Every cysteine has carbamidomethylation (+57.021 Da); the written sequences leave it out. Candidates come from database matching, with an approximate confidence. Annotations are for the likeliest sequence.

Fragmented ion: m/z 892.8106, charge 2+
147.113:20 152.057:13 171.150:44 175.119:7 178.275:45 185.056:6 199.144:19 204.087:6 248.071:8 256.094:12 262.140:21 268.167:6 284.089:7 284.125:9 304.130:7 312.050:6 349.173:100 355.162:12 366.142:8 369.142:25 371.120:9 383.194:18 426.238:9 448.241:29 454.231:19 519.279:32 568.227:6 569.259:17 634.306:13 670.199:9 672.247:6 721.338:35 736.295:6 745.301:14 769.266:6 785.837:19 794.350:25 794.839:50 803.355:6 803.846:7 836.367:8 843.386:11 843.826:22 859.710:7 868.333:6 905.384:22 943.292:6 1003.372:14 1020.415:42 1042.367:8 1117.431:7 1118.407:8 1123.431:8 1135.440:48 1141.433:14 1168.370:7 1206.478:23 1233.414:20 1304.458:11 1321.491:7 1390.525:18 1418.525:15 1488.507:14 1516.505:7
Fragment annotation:
* 147.113 = y1
* 262.140 = y2
* 349.173 = y3
* 448.241 = y4
* 519.279 = y5
* 634.306 = y6
* 721.338 = y7
* 836.367 = y8
* 1003.372 = y9
* 1233.414 = y11
* 1304.458 = y12
* 199.144 = b2
* 366.142 = b3
* 905.384 = y9-H3PO4
* 1020.415 = y10-H3PO4
* 1135.440 = y11-H3PO4
* 568.227 = y11-H3PO4 2+
* 1206.478 = y12-H3PO4
* 1488.507 = y14-H3PO4
* 268.167 = b3-H3PO4
* 383.194 = b4-H3PO4
* 454.231 = b5-H3PO4
* 569.259 = b6-H3PO4
* 1168.370 = b11-H3PO4
* 171.150 = a2
* 843.826 = parent-H3PO4 2+
Ranked matches:
  VVS[+79.9663]DADDS[+79.9663]DSDAVSDK [98%]
Modified residues: phosphorylation on S3 and phosphorylation on S8 | Formula: C63H103N17O39P2 | Calculated monoisotopic mass: 1783.6074 Da | Precursor error: -0.4 ppm | Explained intensity: 58% | Backbone bonds with an ion: 13 of 15 | Order not fixed by the main ion series: none

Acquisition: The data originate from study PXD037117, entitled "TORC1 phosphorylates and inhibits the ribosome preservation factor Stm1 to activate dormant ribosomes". The study covers Saccharomyces cerevisiae and Homo sapiens. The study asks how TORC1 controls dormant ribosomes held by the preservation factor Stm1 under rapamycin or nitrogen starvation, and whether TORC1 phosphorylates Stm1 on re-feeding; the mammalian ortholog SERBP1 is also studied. Sample conditions: extract: phosphopeptides (Fe(III)-IMAC enrichment). The instrument was Orbitrap Fusion Lumos.